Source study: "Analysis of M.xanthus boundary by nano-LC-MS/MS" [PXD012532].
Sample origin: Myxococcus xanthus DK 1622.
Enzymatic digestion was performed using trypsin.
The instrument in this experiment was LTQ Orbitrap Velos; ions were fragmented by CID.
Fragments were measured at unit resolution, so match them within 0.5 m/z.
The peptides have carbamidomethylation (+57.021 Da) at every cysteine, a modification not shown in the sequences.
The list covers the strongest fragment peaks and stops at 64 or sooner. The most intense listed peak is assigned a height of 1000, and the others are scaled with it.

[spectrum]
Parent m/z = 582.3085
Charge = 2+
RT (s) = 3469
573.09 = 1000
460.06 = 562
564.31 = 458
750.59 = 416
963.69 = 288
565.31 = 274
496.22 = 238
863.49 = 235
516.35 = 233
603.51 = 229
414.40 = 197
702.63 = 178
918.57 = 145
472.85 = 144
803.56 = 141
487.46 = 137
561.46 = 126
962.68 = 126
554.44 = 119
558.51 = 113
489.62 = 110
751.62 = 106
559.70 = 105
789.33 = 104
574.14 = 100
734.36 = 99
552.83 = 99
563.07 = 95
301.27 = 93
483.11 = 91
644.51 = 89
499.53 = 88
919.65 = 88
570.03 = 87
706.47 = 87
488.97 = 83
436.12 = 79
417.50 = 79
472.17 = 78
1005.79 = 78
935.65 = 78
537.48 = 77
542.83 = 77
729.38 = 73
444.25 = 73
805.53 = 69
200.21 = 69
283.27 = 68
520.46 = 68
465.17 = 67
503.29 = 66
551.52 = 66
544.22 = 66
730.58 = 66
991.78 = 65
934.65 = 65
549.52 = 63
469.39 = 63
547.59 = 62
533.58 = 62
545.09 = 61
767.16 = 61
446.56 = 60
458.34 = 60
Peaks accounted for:
489.62: y5
603.51: y6 +N
750.59: y7 +F
863.49: y8 +I
991.78: y9 +Q
301.27: b3 +ATQ
414.40: b4 +I
561.46: b5 +F
283.27: b3-18
573.09: prec-18(2+)
751.62: y7 iso1
ID: ATQIFNGGSLR
Confidence in the match: 99%
PTMs: none; Elemental formula: C50H82N16O16; Calculated monoisotopic mass: 1162.6095 Da; Error: -6.0 ppm; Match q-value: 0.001; From protein: TonB-dependent receptor (MXAN_4746, Q1D365); Position in protein: 712-722; Taxon: Myxococcus xanthus; Measured neutral mass: 1162.602 Da